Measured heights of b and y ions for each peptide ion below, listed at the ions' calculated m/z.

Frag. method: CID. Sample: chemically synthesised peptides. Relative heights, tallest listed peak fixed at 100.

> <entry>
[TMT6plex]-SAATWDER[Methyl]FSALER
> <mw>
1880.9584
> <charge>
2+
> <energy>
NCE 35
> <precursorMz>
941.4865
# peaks
- 317.202 | 3 [b1]
- 388.239 | 4 [b2]
- 417.246 | 1 [y3]
- 446.754 | 1 [y7(2+)]
- 459.276 | 6 [b3]
- 488.283 | 2 [y4]
- 511.275 | 5 [y8(2+)]
- 560.324 | 7 [b4]
- 575.315 | 3 [y5]
- 661.828 | 2 [y10(2+)]
- 697.849 | 2 [b10(2+)]
- 712.352 | 2 [y11(2+)]
- 722.383 | 7 [y6]
- 733.367 | 2 [b11(2+)]
- 746.403 | 6 [b5]
- 747.870 | 2 [y12(2+)]
- 783.389 | 3 [y13(2+)]
- 789.909 | 4 [b12(2+)]
- 854.431 | 27 [b13(2+)]
- 861.430 | 100 [b6]
- 892.500 | 15 [y7]
- 990.473 | 16 [b7]
- 1021.543 | 44 [y8]
- 1136.569 | 3 [y9]
- 1160.590 | 3 [b8]
- 1307.658 | 2 [b9]
- 1394.690 | 2 [b10]
- 1423.696 | 1 [y11]
- 1465.727 | 2 [b11]
- 1578.811 | 3 [b12]
- 1707.854 | 17 [b13]

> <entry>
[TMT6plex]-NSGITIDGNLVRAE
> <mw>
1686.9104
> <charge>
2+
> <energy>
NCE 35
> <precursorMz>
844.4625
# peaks
- 344.213 | 4 [b1]
- 375.199 | 1 [y3]
- 431.245 | 3 [b2]
- 474.267 | 1 [y4]
- 488.267 | 6 [b3]
- 587.351 | 1 [y5]
- 601.351 | 12 [b4]
- 629.344 | 2 [y12(2+)]
- 701.394 | 1 [y6]
- 702.398 | 8 [b5]
- 735.417 | 20 [b12(2+)]
- 758.416 | 100 [y7]
- 770.936 | 8 [b13(2+)]
- 815.482 | 10 [b6]
- 873.442 | 8 [y8]
- 930.509 | 75 [b7]
- 986.527 | 4 [y9]
- 987.531 | 4 [b8]
- 1087.574 | 11 [y10]
- 1101.574 | 6 [b9]
- 1200.658 | 2 [y11]
- 1214.658 | 3 [b10]
- 1257.680 | 5 [y12]
- 1313.726 | 3 [b11]
- 1344.712 | 6 [y13]

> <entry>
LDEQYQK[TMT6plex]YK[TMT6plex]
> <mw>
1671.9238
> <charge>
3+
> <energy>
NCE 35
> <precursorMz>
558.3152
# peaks
- 229.118 | 7 [b2]
- 270.173 | 1 [y2(2+)]
- 358.161 | 8 [b3]
- 376.276 | 49 [y1]
- 448.802 | 77 [y3(2+)]
- 486.219 | 19 [b4]
- 512.831 | 100 [y4(2+)]
- 539.339 | 83 [y2]
- 567.803 | 25 [b7(2+)]
- 594.363 | 50 [y5(2+)]
- 649.283 | 49 [b5]
- 658.392 | 24 [y6(2+)]
- 722.914 | 19 [y7(2+)]
- 777.341 | 9 [b6]
- 780.427 | 15 [y8(2+)]

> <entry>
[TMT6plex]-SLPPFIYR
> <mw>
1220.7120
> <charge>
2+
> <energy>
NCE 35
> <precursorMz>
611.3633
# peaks
- 175.119 | 7 [y1]
- 299.671 | 4 [y4(2+)]
- 317.202 | 37 [b1]
- 338.182 | 6 [y2]
- 348.197 | 1 [y5(2+)]
- 396.724 | 3 [y6(2+)]
- 430.286 | 58 [b2]
- 451.266 | 4 [y3]
- 453.266 | 2 [y7(2+)]
- 527.339 | 4 [b3]
- 598.335 | 3 [y4]
- 695.388 | 7 [y5]
- 771.460 | 40 [b5]
- 792.440 | 100 [y6]
- 884.544 | 40 [b6]
- 905.524 | 21 [y7]
- 1047.608 | 26 [b7]

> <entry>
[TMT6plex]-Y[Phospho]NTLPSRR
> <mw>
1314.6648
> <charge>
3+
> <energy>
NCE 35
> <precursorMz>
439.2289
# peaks
- 166.114 | 1 [y2(2+)]
- 175.119 | 20 [y1]
- 209.630 | 2 [y3(2+)]
- 258.156 | 100 [y4(2+)]
- 314.698 | 29 [y5(2+)]
- 331.220 | 2 [y2]
- 365.222 | 8 [y6(2+)]
- 418.252 | 32 [y3]
- 422.243 | 15 [y7(2+)]
- 473.200 | 5 [b1]
- 515.305 | 59 [y4]
- 571.284 | 22 [b7(2+)]
- 587.243 | 8 [b2]
- 628.389 | 2 [y5]
- 688.290 | 29 [b3]
- 729.437 | 1 [y6]
- 801.375 | 17 [b4]

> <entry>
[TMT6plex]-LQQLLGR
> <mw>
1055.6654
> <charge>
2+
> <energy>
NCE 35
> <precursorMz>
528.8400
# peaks
- 175.119 | 19 [y1]
- 229.658 | 3 [y4(2+)]
- 232.140 | 9 [y2]
- 343.254 | 42 [b1]
- 345.224 | 12 [y3]
- 458.309 | 16 [y4]
- 471.313 | 35 [b2]
- 586.367 | 20 [y5]
- 599.371 | 81 [b3]
- 712.456 | 100 [b4]
- 714.426 | 76 [y6]
- 825.540 | 77 [b5]
- 882.561 | 52 [b6]

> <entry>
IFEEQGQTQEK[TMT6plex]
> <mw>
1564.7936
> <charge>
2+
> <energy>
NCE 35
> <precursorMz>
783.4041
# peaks
- 261.160 | 7 [b2]
- 376.276 | 72 [y1]
- 390.202 | 13 [b3]
- 431.745 | 2 [y5(2+)]
- 460.256 | 11 [y6(2+)]
- 505.318 | 76 [y2]
- 519.245 | 19 [b4]
- 524.285 | 14 [y7(2+)]
- 588.807 | 22 [y8(2+)]
- 633.377 | 53 [y3]
- 647.304 | 35 [b5]
- 653.328 | 46 [y9(2+)]
- 704.325 | 19 [b6]
- 726.862 | 21 [y10(2+)]
- 734.425 | 100 [y4]
- 832.384 | 29 [b7]
- 862.483 | 21 [y5]
- 919.505 | 100 [y6]
- 933.431 | 19 [b8]
- 1047.563 | 34 [y7]
- 1061.490 | 21 [b9]
- 1176.606 | 15 [y8]
- 1190.532 | 35 [b10]
- 1305.648 | 6 [y9]

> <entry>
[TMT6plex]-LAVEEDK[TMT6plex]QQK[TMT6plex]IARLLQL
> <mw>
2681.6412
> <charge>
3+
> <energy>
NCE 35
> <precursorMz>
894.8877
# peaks
- 343.254 | 24 [b1]
- 413.779 | 2 [y7(2+)]
- 414.291 | 24 [b2]
- 486.329 | 5 [y4]
- 513.360 | 22 [b3]
- 592.408 | 3 [y8(2+)]
- 622.369 | 6 [b7(2+)]
- 642.430 | 44 [y5]
- 656.437 | 17 [y9(2+)]
- 686.398 | 19 [b8(2+)]
- 713.467 | 30 [y6]
- 720.467 | 6 [y10(2+)]
- 750.427 | 10 [b9(2+)]
- 771.445 | 81 [b5]
- 826.551 | 14 [y7]
- 886.472 | 41 [b6]
- 899.096 | 100 [y11(2+)]
- 929.056 | 16 [b10(2+)]
- 956.609 | 40 [y12(2+)]
- 985.598 | 16 [b11(2+)]
- 1021.117 | 37 [b12(2+)]
- 1085.652 | 32 [y14(2+)]
- 1099.167 | 5 [b13(2+)]
- 1135.186 | 24 [y15(2+)]
- 1155.709 | 8 [b14(2+)]
- 1170.704 | 95 [y16(2+)]
- 1183.809 | 10 [y8]
- 1212.251 | 11 [b15(2+)]
- 1243.730 | 5 [b7]
- 1276.281 | 3 [b16(2+)]
- 1311.867 | 6 [y9]
- 1371.788 | 3 [b8]
- 1439.926 | 3 [y10]
- 1499.847 | 3 [b9]
- 1797.184 | 2 [y11]

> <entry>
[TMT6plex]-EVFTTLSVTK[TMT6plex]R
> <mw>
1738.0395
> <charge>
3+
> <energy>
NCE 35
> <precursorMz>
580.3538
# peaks
- 175.119 | 13 [y1]
- 266.692 | 4 [y2(2+)]
- 317.216 | 4 [y3(2+)]
- 359.213 | 39 [b1]
- 366.750 | 4 [y4(2+)]
- 410.266 | 11 [y5(2+)]
- 458.281 | 39 [b2]
- 466.808 | 11 [y6(2+)]
- 517.332 | 11 [y7(2+)]
- 532.377 | 4 [y2]
- 567.856 | 20 [y8(2+)]
- 605.350 | 22 [b3]
- 633.424 | 13 [y3]
- 641.390 | 63 [y9(2+)]
- 690.924 | 100 [y10(2+)]
- 706.397 | 26 [b4]
- 732.493 | 9 [y4]
- 782.971 | 91 [b10(2+)]
- 807.445 | 48 [b5]
- 819.525 | 24 [y5]
- 920.529 | 11 [b6]
- 932.609 | 7 [y6]
- 1007.561 | 9 [b7]
- 1033.657 | 7 [y7]
- 1134.704 | 4 [y8]
- 1207.677 | 4 [b9]
- 1281.773 | 2 [y9]

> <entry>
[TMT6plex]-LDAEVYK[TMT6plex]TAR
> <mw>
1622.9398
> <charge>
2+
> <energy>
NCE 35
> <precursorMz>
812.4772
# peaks
- 343.254 | 13 [b1]
- 458.281 | 71 [b2]
- 483.800 | 6 [y6(2+)]
- 529.318 | 6 [b3]
- 548.322 | 6 [y7(2+)]
- 583.840 | 100 [y8(2+)]
- 639.379 | 6 [b7(2+)]
- 641.354 | 13 [y9(2+)]
- 658.361 | 29 [b4]
- 689.903 | 10 [b8(2+)]
- 704.462 | 10 [y4]
- 725.421 | 19 [b9(2+)]
- 757.429 | 13 [b5]
- 867.525 | 19 [y5]
- 920.493 | 6 [b6]
- 966.593 | 23 [y6]
- 1095.636 | 10 [y7]
- 1166.673 | 71 [y8]
- 1277.751 | 3 [b7]
- 1281.700 | 39 [y9]
- 1449.835 | 13 [b9]